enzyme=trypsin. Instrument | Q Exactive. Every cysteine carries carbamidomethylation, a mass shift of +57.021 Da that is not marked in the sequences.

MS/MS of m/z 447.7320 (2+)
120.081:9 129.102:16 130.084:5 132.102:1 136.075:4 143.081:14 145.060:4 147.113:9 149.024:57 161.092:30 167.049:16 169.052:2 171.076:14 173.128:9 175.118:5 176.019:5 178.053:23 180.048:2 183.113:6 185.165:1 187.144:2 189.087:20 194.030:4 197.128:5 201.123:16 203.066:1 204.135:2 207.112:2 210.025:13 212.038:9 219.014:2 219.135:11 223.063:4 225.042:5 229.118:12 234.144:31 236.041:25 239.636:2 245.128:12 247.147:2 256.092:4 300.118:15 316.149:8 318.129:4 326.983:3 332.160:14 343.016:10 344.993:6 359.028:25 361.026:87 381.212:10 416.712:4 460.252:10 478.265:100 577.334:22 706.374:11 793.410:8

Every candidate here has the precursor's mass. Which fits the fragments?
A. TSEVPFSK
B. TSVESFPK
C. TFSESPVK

Answer: A
b and y ions with a match: 10 for A, 6 for B and 2 for C.

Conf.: 99%
Assignments:
120.081	immonium F
129.102	y1-H2O
130.084	y1-NH3
147.113	y1
161.092	a2
171.076	b2-H2O
189.087	b2
234.144	y2
239.636	y4^2+
300.118	b3-H2O
316.149	int SEV
318.129	b3
332.160	int PFS
381.212	y3
460.252	y4-H2O
478.265	y4
577.334	y5
706.374	y6
793.410	y7